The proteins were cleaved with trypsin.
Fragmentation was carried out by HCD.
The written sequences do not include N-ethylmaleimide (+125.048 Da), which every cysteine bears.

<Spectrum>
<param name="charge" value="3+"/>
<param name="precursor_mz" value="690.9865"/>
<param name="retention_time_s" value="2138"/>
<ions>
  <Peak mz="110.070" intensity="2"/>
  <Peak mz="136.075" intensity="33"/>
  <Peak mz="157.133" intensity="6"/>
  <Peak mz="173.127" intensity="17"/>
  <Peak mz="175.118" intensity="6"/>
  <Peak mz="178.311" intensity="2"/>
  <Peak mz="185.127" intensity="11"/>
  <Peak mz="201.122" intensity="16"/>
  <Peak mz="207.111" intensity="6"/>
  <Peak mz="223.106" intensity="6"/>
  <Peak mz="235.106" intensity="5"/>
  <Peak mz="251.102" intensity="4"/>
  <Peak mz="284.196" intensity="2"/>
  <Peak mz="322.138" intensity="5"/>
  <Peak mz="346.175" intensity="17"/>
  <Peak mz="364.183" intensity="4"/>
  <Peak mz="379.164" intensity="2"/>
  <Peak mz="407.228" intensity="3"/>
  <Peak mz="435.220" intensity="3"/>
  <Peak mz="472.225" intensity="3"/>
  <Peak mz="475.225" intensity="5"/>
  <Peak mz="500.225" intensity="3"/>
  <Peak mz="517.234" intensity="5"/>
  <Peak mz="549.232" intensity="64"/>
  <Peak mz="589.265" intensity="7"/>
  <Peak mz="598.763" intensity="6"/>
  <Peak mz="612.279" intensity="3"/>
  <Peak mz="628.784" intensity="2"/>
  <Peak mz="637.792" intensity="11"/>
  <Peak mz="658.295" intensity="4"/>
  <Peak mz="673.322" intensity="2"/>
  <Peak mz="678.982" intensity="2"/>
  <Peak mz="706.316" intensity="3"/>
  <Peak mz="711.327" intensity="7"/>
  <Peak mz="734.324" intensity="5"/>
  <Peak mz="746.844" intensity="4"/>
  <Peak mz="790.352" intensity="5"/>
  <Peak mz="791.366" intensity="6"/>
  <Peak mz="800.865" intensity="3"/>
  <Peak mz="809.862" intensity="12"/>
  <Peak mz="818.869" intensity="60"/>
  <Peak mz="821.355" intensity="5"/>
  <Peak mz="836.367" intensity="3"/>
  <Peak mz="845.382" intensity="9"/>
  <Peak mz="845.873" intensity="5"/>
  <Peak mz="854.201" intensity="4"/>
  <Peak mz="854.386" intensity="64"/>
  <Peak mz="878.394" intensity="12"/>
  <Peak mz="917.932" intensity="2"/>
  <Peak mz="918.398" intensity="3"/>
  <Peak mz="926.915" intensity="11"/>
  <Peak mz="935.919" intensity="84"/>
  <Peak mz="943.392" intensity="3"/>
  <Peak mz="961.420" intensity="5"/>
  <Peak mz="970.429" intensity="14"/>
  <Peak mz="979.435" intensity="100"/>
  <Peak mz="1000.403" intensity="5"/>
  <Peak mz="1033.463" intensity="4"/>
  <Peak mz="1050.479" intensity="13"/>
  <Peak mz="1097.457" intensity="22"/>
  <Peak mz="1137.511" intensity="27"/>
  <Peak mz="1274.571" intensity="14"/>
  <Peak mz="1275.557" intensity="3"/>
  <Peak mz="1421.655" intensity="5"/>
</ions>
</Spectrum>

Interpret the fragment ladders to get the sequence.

A precursor at m/z 690.9865 with charge 3+ means a neutral mass of 2069.938 Da.

y ions: C-terminus first, starting mass water plus a proton (19.018):
y1 175.118: +156.100 = R
y ion 475.225: +300.107 = tentatively H + Y, or N + W, order unknown
y ion 589.265: +114.040 = N
y ion 791.366: +202.101 = a gap consistent with T + T
y ion 878.394: +87.028 = S
y ion 979.435: +101.041 = T
y ion 1050.479: +71.044 = A
y ion 1137.511: +87.032 = S
y ion 1274.571: +137.060 = H
y ion 1421.655: +147.084 = F
Remainder from the last y ion to MH+: 649.29 = a gap, left open

The b-ion series, read from the N-terminus, with a start of 1.007 (one proton):
b2 201.122: +200.115 = tentatively L/I + S, or T + V, order unknown
b3 364.183: +163.061 = Y
b4 435.220: +71.037 = A

From b 435.220, y 1421.655 and the neutral mass: 215.08 = tentatively N + T, or Q + S, order unknown

So far the sequence reads {200.115}YA{215.08}FHSATS{202.101}N{300.107}R, with masses in place of the unread parts.

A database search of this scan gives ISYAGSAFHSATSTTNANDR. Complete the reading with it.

- IS: calculated 200.116, observed 200.115
- GSA: calculated 215.091, observed 215.08
- TT: calculated 202.095, observed 202.101
- AND: calculated 300.107, observed 300.107
Peptide mass: 2069.940 Da (calculated).

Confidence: very high
Fragment ions:
110.07 immonium H
136.08 immonium Y
173.13 a2
175.12 y1
201.12 b2
207.11 int YA-CO
223.11 int SY-CO
235.11 int YA
251.10 int SY
322.14 int SYA
346.18 b3-H2O
364.18 b3
407.23 a4
435.22 b4
475.23 y4
517.23 y10-NH3^2
589.27 y5
628.78 y12-H2O^2
637.79 y12^2
711.33 y13^2
746.84 y14^2
790.35 y15^2
791.37 y7
809.86 y16-H2O^2
818.87 y16^2
845.38 y17-H2O^2
845.87 y17-NH3^2
854.39 y17^2
878.39 y8
926.92 y18-H2O^2
935.92 y18^2
961.42 y9-H2O
970.43 y19-H2O^2
979.44 y9
1033.46 y10-NH3
1050.48 y10
1137.51 y11
1274.57 y12
1421.66 y13